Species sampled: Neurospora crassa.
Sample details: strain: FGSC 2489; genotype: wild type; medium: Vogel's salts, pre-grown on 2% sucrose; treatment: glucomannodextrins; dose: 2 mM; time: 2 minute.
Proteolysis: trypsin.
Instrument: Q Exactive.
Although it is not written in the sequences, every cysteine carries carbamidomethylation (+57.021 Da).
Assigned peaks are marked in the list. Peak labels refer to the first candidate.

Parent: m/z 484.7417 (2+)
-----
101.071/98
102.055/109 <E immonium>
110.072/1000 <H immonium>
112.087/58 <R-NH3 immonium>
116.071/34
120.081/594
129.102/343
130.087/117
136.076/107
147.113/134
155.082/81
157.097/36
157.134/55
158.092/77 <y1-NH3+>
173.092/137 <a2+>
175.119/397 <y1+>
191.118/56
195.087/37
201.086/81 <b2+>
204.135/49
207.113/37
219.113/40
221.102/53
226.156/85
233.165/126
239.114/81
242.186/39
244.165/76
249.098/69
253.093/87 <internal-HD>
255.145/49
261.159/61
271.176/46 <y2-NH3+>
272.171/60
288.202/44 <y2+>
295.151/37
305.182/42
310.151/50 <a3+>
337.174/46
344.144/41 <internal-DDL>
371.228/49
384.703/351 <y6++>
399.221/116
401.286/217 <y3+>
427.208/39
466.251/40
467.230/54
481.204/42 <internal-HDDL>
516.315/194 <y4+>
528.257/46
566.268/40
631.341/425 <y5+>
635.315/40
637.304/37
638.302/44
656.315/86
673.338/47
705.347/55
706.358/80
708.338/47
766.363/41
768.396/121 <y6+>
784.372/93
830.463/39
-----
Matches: {"AEHDDLIR": "99%"}
Modified residues: none
Error: -3.6 ppm
Intensity explained: 49%
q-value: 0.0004
Protein: Transketolase (NCU01328, F5HDV2)
Protein positions: 326-333
Taxon: Neurospora crassa
Order not shown by the fragments: A1-E2